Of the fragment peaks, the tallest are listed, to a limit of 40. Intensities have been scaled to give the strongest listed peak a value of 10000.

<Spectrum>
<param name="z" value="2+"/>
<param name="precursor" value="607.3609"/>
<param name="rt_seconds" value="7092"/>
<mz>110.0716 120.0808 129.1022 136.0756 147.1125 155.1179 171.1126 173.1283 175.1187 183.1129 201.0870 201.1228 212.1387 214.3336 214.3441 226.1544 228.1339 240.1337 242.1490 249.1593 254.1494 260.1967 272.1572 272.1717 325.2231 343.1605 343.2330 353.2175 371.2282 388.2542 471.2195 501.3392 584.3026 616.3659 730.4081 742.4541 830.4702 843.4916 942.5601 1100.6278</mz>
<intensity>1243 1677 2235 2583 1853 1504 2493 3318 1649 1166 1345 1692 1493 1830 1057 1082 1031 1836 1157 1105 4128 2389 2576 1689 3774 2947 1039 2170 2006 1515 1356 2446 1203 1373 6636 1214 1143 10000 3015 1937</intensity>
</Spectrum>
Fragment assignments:
ion	m/z
y1-18	129.1022
y1	147.1125
b2	171.1126
TV-28 internal	173.1283
TV-18 internal	183.1129
TV internal	201.1228
IN internal	228.1339
LQ internal	242.1490
b3-18	254.1494
y2	260.1967
b3	272.1572
IND internal	343.1605
a4	343.2330
b4-18	353.2175
b4	371.2282
y3	388.2542
NDLQ internal	471.2195
y4	501.3392
y5	616.3659
y6	730.4081
y7	843.4916
y8	942.5601
y10	1100.6278
Sequences that fit:
- LGTVINDLQLK - high
Modifications: none
Chemical formula: C54H96N14O17
Monoisotopic mass: 1212.7078 Da
Precursor mass error: -0.4 ppm
Intensity explained: 69%
Cleavages seen: 10 of 10
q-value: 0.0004
Precursor neutral mass: 1212.707 Da
Order not fixed by the main ion series: none

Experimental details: Sample details: organism: microbial mat metagenome (Epsilon- and Gammaproteobacteria); material: filamentous microbial biofilm; setting: shallow-water marine gas vent, about 3 m depth; extract: total protein, Laemmli buffer and urea, in-gel trypsin digest; method: label-free nanoLC-MS/MS, C18, Q Exactive HF, data-dependent acquisition. The protein sample was treated with trypsin for digestion.